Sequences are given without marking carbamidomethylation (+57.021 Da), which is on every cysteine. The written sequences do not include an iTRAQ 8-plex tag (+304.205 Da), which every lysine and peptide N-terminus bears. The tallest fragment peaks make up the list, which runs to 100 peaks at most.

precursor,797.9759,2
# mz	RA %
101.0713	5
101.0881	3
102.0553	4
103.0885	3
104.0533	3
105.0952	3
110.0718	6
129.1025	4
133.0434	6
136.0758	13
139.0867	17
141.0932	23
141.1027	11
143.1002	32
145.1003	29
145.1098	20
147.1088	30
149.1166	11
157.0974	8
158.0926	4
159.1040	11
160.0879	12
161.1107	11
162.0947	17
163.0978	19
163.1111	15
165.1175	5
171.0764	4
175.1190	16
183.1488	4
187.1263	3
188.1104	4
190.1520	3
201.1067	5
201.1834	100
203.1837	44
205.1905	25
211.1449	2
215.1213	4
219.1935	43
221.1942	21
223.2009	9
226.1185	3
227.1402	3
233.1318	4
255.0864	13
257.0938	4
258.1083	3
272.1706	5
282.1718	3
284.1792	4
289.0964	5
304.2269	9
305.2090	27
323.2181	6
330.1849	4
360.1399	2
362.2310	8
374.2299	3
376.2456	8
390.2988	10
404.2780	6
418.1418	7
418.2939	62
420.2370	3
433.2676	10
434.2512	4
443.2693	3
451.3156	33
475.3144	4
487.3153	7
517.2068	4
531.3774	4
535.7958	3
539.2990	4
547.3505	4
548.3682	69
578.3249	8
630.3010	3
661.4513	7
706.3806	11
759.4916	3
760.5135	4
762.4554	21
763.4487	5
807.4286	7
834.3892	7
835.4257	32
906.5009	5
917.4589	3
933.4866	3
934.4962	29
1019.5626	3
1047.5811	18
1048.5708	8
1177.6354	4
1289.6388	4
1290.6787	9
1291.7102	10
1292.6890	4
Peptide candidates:
  ICQEVLPK (secure)
Error: -0.1 ppm | Share of listed intensity explained: 30% | From protein: Protein NipSnap homolog 2 (NIPSNAP2, O75323) | Species: Homo sapiens | Neutral mass: 1593.937 Da | Order taken from the database: none
Annotation:
m/z 451.32: y1 +K
m/z 548.37: y2 +P
m/z 661.45: y3 +L
m/z 760.51: y4 +V
m/z 1177.64: y7 +CQE
m/z 418.29: b1 +I
m/z 578.32: b2 +C
m/z 706.38: b3 +Q
m/z 835.43: b4 +E
m/z 934.50: b5 +V
m/z 1047.58: b6 +L
m/z 917.46: b5-NH3
m/z 390.30: a1
m/z 807.43: a4
m/z 906.50: a5
m/z 517.21: internal CQEV
m/z 101.07: immonium Q
m/z 102.06: immonium E
m/z 133.04: immonium C(cam)
m/z 305.21: whole tag

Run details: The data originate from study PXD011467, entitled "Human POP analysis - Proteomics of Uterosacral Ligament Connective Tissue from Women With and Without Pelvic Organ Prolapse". Organism of origin: Homo sapiens. Sample details: material: uterosacral ligament connective tissue. The sample was digested using trypsin. The peptides were measured on Q Exactive.